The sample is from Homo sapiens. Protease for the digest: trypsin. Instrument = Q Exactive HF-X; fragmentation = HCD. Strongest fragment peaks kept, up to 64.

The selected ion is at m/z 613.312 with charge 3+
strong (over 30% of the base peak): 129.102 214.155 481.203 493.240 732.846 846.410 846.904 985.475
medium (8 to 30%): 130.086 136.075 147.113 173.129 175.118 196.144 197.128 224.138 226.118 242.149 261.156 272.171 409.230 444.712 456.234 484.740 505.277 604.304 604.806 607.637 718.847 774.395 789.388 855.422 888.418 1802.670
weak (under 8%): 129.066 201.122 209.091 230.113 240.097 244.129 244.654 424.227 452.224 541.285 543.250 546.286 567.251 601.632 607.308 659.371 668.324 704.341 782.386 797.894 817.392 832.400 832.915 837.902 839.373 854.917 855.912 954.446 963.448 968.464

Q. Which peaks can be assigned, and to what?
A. b(13)^2 M+1 (846.904), y(1)-H2O (129.102), b(11)^2 (732.846), b(13)^2 (846.410), y(1) (147.113), b(12)^2 (789.388), y(1)-NH3 (130.086), b(7) (888.418), y(2) (261.156), precursor-NH3^3 (607.637), b(7)^2 (444.712), Y immonium (136.075), b(13)-NH3^2 (837.902), y(2)-NH3 (244.129), b(4) (543.250), a(2) (230.113), b(2)-H2O (240.097), b(10)^2 (668.324), precursor-H2O^3 (607.308)

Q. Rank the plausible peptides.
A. [Acetyl]-SQERPTFYRQELNK (very high, 99%)

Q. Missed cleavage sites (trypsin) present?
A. 1 left uncut: after R9.

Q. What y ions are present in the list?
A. y1 and y2.